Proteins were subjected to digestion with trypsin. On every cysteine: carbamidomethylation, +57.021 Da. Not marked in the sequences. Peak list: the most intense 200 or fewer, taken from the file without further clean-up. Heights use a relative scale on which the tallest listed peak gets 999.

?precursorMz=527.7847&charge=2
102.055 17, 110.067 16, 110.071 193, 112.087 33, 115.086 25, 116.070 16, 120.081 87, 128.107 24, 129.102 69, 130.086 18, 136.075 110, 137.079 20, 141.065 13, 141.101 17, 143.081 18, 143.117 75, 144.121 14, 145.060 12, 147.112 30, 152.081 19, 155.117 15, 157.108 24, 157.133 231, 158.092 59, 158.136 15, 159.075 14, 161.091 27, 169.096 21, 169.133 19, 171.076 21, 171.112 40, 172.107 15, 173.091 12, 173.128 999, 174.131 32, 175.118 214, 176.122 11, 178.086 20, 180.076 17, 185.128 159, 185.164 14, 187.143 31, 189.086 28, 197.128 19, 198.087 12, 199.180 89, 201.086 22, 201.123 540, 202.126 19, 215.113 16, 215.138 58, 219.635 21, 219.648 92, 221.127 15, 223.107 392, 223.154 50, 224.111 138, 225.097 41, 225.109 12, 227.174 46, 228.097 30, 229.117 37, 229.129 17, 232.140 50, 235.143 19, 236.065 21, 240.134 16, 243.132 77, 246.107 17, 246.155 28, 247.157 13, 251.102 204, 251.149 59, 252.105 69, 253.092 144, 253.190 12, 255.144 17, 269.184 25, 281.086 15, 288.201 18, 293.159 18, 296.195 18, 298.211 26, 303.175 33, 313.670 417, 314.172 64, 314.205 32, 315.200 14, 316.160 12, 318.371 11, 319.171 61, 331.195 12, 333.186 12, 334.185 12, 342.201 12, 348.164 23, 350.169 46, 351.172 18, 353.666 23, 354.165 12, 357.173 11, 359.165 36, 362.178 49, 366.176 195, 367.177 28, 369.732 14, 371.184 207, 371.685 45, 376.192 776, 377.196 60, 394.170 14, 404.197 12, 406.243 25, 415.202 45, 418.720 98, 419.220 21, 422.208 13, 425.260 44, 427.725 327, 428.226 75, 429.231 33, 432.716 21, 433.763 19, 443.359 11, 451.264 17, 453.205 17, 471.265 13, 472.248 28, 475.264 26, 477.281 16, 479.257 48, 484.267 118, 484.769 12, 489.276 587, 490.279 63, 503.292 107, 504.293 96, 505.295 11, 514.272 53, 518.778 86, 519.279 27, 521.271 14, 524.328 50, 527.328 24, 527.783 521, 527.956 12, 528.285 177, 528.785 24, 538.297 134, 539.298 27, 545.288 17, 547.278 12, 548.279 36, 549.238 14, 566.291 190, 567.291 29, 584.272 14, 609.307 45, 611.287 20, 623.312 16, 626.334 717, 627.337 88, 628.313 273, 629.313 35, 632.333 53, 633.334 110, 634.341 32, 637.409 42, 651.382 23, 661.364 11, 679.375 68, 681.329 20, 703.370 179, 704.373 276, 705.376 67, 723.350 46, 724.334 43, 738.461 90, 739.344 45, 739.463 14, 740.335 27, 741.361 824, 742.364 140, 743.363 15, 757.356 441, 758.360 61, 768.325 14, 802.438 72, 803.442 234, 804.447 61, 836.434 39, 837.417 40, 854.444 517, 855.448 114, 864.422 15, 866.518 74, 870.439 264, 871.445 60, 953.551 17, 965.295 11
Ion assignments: 175.118 y1 +R, 232.140 y2 +G, 319.171 y3 +S, 376.192 y4 +G, 489.276 y5 +I, 626.334 y6 +H, 313.670 y6^2+, 741.361 y7 +D, 371.184 y7^2+, 854.444 y8 +I, 427.725 y8^2+, 484.267 y9^2+ +L, 201.123 b2 +SL, 314.205 b3 +I, 566.291 b5 +DH, 679.375 b6 +I, 157.108 y1-H2O, 158.092 y1-NH3, 215.113 y2-NH3, 359.165 y4-NH3, 471.265 y5-H2O, 472.248 y5-NH3, 609.307 y6-NH3, 723.350 y7-H2O, 724.334 y7-NH3, 362.178 y7-H2O^2+, 836.434 y8-H2O, 837.417 y8-NH3, 418.720 y8-H2O^2+, 475.264 y9-H2O^2+, 296.195 b3-H2O, 548.279 b5-H2O, 661.364 b6-H2O, 173.128 a2, 538.297 a5, 651.382 a6, 518.778 parent-H2O^2+, 527.783 parent^2+, 143.117 internal-IG-CO, 145.060 internal-GS, 171.112 internal-IG, 199.180 internal-LI-CO, 223.154 internal-HI-CO, 225.097 internal-DH-CO, 227.174 internal-LI, 229.117 internal-ID, 251.149 internal-HI, 253.092 internal-DH, 342.201 internal-LID, 366.176 internal-IDH, 479.257 internal-LIDH, 110.071 H immonium, 112.087 R-NH3 immonium, 144.121 internal-IG-CO isotope, 174.131 a2 isotope, 176.122 y1 isotope, 202.126 b2 isotope, 314.172 y6^2+ isotope, 367.177 internal-IDH isotope, 371.685 y7^2+ isotope, 377.196 y4 isotope, 419.220 y8-H2O^2+ isotope, 428.226 y8^2+ isotope, 484.769 y9^2+ isotope, 490.279 y5 isotope, 519.279 parent-H2O^2+ isotope, 528.285 parent^2+ isotope, 528.785 parent^2+ 2nd isotope, 539.298 a5 isotope, 567.291 b5 isotope, 627.337 y6 isotope, 742.364 y7 isotope, 743.363 y7 2nd isotope, 855.448 y8 isotope
Match: SLIDHIGSGR
Confidence in the match: 99%
Modified residues: none | Molecular formula: C44H75N15O15 | Bond coverage: 9 of 9 | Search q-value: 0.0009 | Precursor neutral mass: 1053.555 Da